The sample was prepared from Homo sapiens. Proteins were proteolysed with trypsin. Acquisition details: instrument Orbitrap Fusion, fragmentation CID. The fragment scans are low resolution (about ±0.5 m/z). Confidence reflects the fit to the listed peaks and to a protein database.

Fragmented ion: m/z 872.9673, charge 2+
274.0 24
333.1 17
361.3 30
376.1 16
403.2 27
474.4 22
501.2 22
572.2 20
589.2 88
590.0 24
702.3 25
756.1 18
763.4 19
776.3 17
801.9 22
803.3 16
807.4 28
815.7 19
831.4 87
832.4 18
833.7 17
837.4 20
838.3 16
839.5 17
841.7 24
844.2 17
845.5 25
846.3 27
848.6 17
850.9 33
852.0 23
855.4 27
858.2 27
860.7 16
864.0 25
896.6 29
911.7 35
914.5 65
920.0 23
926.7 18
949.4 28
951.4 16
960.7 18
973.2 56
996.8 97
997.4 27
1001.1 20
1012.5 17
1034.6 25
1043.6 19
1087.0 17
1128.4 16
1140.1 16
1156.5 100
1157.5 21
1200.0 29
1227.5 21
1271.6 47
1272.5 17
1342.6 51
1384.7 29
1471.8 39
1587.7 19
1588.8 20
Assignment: [TMT6plex]-MIDLEPTVVDEVR (99%)
PTMs: a TMT 6/10/11-plex tag on the N-terminus | Elemental formula: C73[13C]4H130N17[15N]O25S | Mass error: -4.5 ppm | Share of listed intensity explained: 43% | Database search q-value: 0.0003 | Measured neutral mass: 1743.920 Da | Order not fixed by the main ion series: P6-D10, V12-R13
Fragment annotation: y2 274.0 | y3 403.2 | y8 914.5 | y9 1043.6 | y10 1156.5 | y11 1271.6 | y12 1384.7 | b1 361.3 | b2 474.4 | b3 589.2 | b4 702.3 | b5 831.4 | b10 1342.6 | b11 1471.8 | y4-17 501.2 | parent-18^2 864.0 | b3 M+1 590.0 | b5 M+1 832.4 | y10 M+1 1157.5 | y11 M+1 1272.5